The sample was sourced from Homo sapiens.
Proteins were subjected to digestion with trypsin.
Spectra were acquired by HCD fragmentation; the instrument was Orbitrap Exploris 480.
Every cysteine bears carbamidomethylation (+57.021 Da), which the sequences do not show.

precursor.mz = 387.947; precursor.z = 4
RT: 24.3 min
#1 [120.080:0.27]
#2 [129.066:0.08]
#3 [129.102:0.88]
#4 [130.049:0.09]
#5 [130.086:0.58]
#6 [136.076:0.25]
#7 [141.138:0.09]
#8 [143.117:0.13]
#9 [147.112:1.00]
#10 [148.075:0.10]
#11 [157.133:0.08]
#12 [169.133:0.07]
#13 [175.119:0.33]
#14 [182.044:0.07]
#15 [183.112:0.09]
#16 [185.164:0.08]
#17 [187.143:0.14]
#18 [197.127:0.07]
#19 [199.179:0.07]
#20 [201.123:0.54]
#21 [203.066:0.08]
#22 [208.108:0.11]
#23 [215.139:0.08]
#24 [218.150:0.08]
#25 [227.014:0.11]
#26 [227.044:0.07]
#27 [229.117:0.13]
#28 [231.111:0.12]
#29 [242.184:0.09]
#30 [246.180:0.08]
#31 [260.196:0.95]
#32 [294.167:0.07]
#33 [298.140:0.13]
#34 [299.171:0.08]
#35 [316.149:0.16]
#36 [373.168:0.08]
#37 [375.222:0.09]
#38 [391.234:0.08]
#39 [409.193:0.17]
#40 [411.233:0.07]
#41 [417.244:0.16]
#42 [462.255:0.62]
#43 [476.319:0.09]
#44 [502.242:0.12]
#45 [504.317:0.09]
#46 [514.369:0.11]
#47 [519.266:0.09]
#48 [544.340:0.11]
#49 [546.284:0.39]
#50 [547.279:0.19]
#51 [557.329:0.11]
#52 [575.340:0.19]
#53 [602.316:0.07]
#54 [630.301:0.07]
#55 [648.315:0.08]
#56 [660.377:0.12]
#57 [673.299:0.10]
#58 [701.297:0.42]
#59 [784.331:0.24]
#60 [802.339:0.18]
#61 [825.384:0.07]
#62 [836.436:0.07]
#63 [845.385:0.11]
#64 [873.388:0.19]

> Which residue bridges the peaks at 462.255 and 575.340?
Measured gap 113.085 versus residue mass 113.084: a match to leucine or isoleucine (L/I).

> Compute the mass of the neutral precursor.
That works out to 1547.759 Da: (m/z − 1.00728) × 4.

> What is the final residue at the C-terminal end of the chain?
Lysine [K].

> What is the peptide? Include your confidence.
HRDYETATLSDIK, secure

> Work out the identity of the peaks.
147.112 y1 +K; 260.196 y2 +I; 375.222 y3 +D; 462.255 y4 +S; 575.340 y5 +L; 294.167 b2 +HR; 409.193 b3 +D; 701.297 b5 +YE; 802.339 b6 +T; 873.388 b7 +A; 129.102 y1-H2O; 130.086 y1-NH3; 242.184 y2-H2O; 557.329 y5-H2O; 784.331 b6-H2O; 673.299 a5; 845.385 a7; 183.112 internal-LS-H2O; 187.143 internal-TL-CO; 197.127 internal-TL-H2O; 201.123 internal-LS; 203.066 internal-SD; 215.139 internal-TL; 229.117 internal-DI; 298.140 internal-LSD-H2O; 316.149 internal-LSD; 136.076 imm(Y)

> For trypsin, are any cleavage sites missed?
Total missed: 1 (after R2).

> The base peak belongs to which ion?
m/z: 147.112 | Ion: y1 | Description: the last residue (K), charge 1+